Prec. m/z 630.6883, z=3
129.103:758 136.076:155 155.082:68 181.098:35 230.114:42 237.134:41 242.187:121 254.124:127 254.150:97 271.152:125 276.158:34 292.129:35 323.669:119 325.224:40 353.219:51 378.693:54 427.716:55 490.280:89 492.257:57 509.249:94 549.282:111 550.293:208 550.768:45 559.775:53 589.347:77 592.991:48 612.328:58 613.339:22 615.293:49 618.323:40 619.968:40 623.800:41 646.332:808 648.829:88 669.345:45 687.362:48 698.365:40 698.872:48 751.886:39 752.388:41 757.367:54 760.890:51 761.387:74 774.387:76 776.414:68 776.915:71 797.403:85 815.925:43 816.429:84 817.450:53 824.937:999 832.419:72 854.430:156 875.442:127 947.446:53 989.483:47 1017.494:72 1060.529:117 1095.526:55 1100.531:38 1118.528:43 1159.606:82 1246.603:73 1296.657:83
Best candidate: LKPGVVHVIDVDRGEEK (prob. 0.99)
Chemical formula: C83H140N24O26 | Mass error: +3.2 ppm | Share of listed intensity explained: 49% | Cleavages seen: 11 of 16 | Protein's organism: Homo sapiens
Labelled peaks: 276.158 y(2), 618.323 y(5), 832.419 y(7), 947.446 y(8), 1060.529 y(9), 1159.606 y(10), 1296.657 y(11), 648.829 y(11)++, 698.365 y(12)++, 776.414 y(14)++, 824.937 y(15)++, 550.293 y(15)+++, 592.991 y(16)+++, 242.187 b(2), 129.103 y(1)-H2O, 815.925 y(15)-H2O++, 816.429 y(15)-NH3++, 254.150 PGV internal, 353.219 PGVV internal, 490.280 PGVVH internal, 589.347 PGVVHV internal, 698.872 y(12)++ isotope, 776.915 y(14)++ isotope

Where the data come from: The sample under study is from Homo sapiens. The method of fragmentation was HCD.